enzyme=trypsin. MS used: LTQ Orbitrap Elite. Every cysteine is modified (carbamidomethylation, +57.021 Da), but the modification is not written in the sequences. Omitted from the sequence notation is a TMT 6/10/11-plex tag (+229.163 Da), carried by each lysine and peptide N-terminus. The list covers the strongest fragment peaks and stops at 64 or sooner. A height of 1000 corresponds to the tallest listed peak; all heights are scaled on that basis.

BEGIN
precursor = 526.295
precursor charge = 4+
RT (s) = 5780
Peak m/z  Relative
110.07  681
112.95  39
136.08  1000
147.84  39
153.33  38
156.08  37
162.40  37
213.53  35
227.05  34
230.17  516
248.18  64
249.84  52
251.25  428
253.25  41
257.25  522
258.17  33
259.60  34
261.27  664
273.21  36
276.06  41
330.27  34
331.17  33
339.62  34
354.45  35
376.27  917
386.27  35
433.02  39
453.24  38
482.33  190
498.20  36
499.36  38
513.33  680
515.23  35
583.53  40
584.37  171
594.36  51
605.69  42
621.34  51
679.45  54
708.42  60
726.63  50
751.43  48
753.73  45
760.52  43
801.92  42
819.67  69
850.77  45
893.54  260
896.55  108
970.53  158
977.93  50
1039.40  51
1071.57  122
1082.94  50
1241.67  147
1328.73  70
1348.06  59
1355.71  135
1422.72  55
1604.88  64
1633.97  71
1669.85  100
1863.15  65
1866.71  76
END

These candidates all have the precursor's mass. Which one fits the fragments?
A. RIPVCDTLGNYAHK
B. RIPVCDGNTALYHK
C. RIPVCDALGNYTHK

The answer is A. Matched ions (b and y): 10 for A, 5 for B and 5 for C.

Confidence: 99%
Peak assignments:
  376.27 y1
  513.33 y2
  584.37 y3
  386.27 b1
  499.36 b2
  970.53 b6
  1071.57 b7
  1241.67 b9
  621.34 b9++
  1355.71 b10
  482.33 b2-NH3
  276.06 int. CD
  110.07 imm. H
  136.08 imm. Y
  230.17 whole tag